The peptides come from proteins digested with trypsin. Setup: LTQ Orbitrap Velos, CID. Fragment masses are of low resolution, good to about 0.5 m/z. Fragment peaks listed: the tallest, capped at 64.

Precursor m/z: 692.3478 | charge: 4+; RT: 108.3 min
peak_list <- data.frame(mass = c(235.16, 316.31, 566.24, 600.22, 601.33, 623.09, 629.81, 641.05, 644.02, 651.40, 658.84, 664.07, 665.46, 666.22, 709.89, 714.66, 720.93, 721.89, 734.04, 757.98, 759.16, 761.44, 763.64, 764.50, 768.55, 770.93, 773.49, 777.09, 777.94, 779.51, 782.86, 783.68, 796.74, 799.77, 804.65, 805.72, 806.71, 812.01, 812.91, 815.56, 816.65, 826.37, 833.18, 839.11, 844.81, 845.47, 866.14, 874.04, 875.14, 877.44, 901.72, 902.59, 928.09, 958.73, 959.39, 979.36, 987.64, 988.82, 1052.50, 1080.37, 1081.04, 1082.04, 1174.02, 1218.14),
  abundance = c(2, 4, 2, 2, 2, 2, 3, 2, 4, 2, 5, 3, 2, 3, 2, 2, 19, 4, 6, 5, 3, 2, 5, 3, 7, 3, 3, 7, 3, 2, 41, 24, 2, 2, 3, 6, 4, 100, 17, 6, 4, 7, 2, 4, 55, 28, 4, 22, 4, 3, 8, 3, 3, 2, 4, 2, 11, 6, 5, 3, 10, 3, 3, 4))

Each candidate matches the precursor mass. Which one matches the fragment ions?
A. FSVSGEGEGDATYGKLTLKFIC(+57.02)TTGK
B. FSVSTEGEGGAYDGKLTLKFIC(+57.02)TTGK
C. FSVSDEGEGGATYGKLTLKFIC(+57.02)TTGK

A (FSVSGEGEGDATYGKLTLKFIC(+57.02)TTGK). b and y ions matched in the spectrum: 23 for A, 13 for B and 18 for C.

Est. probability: 0.99
Labelled peaks: 235.16 -> b2, 566.24 -> y5, 720.93 -> y20^3, 734.04 -> y13^2, 782.86 -> y22^3, 812.01 -> y23^3, 826.37 -> y7, 844.81 -> y24^3, 866.14 -> y15^2, 874.04 -> y25^3, 901.72 -> y16^2, 987.64 -> y18^2, 1081.04 -> y20^2